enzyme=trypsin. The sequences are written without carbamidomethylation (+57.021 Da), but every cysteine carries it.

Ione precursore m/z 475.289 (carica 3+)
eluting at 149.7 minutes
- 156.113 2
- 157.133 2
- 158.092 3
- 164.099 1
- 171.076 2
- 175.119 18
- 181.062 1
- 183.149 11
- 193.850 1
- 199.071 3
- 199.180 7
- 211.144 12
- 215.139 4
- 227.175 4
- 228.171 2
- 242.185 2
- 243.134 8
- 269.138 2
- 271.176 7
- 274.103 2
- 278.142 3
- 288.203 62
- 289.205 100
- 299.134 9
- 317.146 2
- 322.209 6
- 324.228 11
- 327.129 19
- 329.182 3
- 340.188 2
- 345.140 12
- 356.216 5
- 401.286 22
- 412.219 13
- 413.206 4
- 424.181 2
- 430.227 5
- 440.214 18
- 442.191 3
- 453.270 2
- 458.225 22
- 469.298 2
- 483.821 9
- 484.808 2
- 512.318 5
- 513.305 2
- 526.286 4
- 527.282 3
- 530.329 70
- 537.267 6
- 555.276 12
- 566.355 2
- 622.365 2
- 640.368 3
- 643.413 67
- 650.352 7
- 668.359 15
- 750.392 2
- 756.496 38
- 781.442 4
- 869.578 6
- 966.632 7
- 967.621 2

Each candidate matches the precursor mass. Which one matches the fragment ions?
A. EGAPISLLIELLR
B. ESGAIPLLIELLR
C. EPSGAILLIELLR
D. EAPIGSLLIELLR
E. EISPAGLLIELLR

Option B. Number of matched b and y ions: 11 for A, 16 for B, 12 for C, 11 for D and 12 for E.

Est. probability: 99%
Peak annotations: {"175.119": "y1", "288.203": "y2", "401.286": "y3", "530.329": "y4", "643.413": "y5", "322.209": "y5++", "756.496": "y6", "869.578": "y7", "966.632": "y8", "483.821": "y8++", "274.103": "b3", "345.140": "b4", "458.225": "b5", "555.276": "b6", "668.359": "b7", "781.442": "b8", "158.092": "y1-NH3", "271.176": "y2-NH3", "512.318": "y4-H2O", "513.305": "y4-NH3", "199.071": "b2-H2O", "327.129": "b4-H2O", "440.214": "b5-H2O", "537.267": "b6-H2O", "650.352": "b7-H2O", "317.146": "a4", "430.227": "a5", "527.282": "a6", "640.368": "a7", "183.149": "internal IP-CO", "199.180": "internal LL-CO", "211.144": "internal IP", "215.139": "internal IE-CO", "227.175": "internal LL", "243.134": "internal IE", "324.228": "internal IPL", "329.182": "internal SGAI", "356.216": "internal LIE", "469.298": "internal LLIE", "566.355": "internal PLLIE"}